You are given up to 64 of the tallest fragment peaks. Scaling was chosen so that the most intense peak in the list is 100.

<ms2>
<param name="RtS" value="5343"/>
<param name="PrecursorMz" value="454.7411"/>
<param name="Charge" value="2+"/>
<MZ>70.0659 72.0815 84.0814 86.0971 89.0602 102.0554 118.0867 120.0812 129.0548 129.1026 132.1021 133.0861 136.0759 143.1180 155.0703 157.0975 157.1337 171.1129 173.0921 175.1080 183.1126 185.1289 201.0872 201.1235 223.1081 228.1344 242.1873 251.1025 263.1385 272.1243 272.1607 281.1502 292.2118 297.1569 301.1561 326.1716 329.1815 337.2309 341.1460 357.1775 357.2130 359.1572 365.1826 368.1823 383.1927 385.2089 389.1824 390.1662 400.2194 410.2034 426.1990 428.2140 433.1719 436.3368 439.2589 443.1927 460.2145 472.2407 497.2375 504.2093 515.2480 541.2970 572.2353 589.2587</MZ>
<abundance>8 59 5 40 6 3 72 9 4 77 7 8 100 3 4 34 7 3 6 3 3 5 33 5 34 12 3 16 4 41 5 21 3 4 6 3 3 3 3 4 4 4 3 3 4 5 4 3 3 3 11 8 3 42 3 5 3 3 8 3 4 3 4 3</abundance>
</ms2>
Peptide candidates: {"GVAEAISYV": "firm, 99%"}
Mods: none
Explained intensity: 76%
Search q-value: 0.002
Neutral mass: 907.468 Da
Peak assignments: 118.0867: y1 | 281.1502: y2 | 368.1823: y3 | 157.0975: b2 | 228.1344: b3 | 357.1775: b4 | 428.2140: b5 | 541.2970: b6 | 263.1385: y2-H2O | 410.2034: b5-H2O | 129.1026: a2 | 329.1815: a4 | 400.2194: a5 | 143.1180: VA-CO internal | 157.1337: AI-CO internal | 171.1129: VA internal | 173.0921: AE-CO internal | 183.1126: IS-H2O internal | 185.1289: AI internal | 201.0872: AE internal | 201.1235: IS internal | 223.1081: SY-CO internal | 251.1025: SY internal | 272.1243: AEA internal | 272.1607: AIS internal | 385.2089: AEAI internal | 72.0815: immonium V | 86.0971: immonium L/I | 102.0554: immonium E | 136.0759: immonium Y

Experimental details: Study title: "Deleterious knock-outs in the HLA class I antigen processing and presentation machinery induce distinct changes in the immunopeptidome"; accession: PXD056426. Sample source (organism): Homo sapiens. Recorded for this sample: strain: HAP1; material: cultured cells; extract: HLA class I immunopeptides (W6/32 immunoprecipitation). These are peptides measured without any protease digest. The fragmentation method was HCD, and the measurements were made on Q Exactive HF.